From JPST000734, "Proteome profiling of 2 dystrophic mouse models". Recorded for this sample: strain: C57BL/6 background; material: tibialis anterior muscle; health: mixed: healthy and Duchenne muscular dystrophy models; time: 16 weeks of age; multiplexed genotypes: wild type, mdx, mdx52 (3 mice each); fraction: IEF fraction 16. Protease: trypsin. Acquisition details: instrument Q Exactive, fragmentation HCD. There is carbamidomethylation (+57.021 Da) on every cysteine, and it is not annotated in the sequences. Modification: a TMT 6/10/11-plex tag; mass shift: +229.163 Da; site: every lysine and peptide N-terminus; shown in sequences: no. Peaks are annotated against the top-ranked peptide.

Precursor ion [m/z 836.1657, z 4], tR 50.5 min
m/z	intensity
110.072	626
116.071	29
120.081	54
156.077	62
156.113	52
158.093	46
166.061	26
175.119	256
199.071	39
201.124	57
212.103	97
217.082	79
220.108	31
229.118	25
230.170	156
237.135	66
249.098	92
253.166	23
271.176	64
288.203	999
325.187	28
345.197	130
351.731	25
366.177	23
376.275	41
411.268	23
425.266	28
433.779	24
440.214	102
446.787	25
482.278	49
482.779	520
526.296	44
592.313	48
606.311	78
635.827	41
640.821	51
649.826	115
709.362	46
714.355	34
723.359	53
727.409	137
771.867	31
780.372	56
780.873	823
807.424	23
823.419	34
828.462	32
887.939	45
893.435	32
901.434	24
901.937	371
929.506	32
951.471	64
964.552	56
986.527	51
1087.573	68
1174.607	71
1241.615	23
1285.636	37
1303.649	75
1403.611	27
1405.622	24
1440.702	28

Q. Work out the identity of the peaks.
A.
175.119: y1
288.203: y2
727.409: y6
828.462: y7
929.506: y8
986.527: y9
1087.573: y10
1174.607: y11
1303.649: y12
1440.702: y13
345.197: b1
351.731: b2++
425.266: b3++
964.552: b4
482.779: b4++
526.296: b5++
606.311: b6++
649.826: b7++
723.359: b8++
780.873: b9++
901.937: b11++
951.471: b12++
158.093: y1-NH3
271.176: y2-NH3
1285.636: y12-H2O
640.821: b7-H2O++
714.355: b8-H2O++
771.867: b9-H2O++
199.071: int ES-H2O
201.124: int DL-CO
212.103: int PN
217.082: int ES
229.118: int DL
237.135: int VH
325.187: int PNI
366.177: int EVH
440.214: int PNID
110.072: immonium H
120.081: immonium F
230.170: whole tag

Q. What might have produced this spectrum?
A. DKFDSCSFDLEVHESTGTTPNIDIR (99%)

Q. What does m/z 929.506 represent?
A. The annotation at m/z 929.506 is y8, which stands for the last 8 residues (TTPNIDIR), charge 1+.